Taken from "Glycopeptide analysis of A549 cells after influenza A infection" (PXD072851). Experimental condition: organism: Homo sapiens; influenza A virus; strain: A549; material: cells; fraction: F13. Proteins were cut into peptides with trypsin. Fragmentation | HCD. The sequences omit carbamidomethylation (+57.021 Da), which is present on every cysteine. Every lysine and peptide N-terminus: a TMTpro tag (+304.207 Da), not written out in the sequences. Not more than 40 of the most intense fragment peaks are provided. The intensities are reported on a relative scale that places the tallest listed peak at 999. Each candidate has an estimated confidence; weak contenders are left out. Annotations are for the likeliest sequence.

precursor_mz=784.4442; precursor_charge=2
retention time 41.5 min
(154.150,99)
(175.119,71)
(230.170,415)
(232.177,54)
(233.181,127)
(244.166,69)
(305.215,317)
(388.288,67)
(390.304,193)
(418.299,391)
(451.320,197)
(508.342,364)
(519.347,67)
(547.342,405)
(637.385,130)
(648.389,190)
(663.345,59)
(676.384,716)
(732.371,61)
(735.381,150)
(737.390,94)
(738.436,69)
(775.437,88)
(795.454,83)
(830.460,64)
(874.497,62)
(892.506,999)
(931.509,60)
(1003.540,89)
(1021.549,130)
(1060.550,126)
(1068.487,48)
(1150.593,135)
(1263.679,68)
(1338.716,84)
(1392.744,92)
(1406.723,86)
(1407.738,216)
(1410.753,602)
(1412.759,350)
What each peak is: 305.215 [cleaved tag], 390.304 [a1], 418.299 [b1], 451.320 [y1], 508.342 [y2], 519.347 [a2], 547.342 [b2], 637.385 [y3], 648.389 [a3], 676.384 [b3], 738.436 [y4], 775.437 [precursor-H2O++], 795.454 [y5], 830.460 [b5], 874.497 [y6-H2O], 892.506 [y6], 931.509 [b6], 1003.540 [y7-H2O], 1021.549 [y7], 1060.550 [b7], 1150.593 [y8]
Top hit: LEEPGTEGK
Chance of being right: 99%
Share of listed intensity explained: 63% | Bonds covered: 8 of 8 | Species: Homo sapiens | Observed mass: 1566.874 Da | Residues the ladder does not order: none